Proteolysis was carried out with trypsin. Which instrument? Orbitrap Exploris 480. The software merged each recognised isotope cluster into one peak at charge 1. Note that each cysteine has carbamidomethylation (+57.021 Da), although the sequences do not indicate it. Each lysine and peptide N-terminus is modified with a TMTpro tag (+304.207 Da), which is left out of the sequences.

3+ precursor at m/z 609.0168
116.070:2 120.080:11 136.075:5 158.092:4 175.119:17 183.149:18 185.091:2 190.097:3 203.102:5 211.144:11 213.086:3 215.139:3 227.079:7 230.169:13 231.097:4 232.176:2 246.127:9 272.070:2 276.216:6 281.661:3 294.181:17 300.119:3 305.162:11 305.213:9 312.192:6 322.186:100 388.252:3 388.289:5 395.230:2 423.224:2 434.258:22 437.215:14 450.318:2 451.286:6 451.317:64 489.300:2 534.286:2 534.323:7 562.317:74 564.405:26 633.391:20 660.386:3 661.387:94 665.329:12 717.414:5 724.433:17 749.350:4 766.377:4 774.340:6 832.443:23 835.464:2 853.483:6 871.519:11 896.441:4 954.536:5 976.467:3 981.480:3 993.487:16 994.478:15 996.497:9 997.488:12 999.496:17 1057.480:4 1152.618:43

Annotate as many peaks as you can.
mz,ion
183.149,internal PL-CO
203.102,internal TE-CO
211.144,internal PL
213.086,internal TE-H2O
215.139,internal LT
231.097,internal TE
294.181,internal PLT-H2O
305.213,cleaved tag
312.192,internal PLT
434.258,b1
451.317,y1
534.323,a2
562.317,b2
564.405,y2
633.391,a3
661.387,b3
724.433,y3
835.464,y4-H2O
853.483,y4
871.519,b5
954.536,y5

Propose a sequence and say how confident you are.
EQVPLTECLK (confidence 0.99)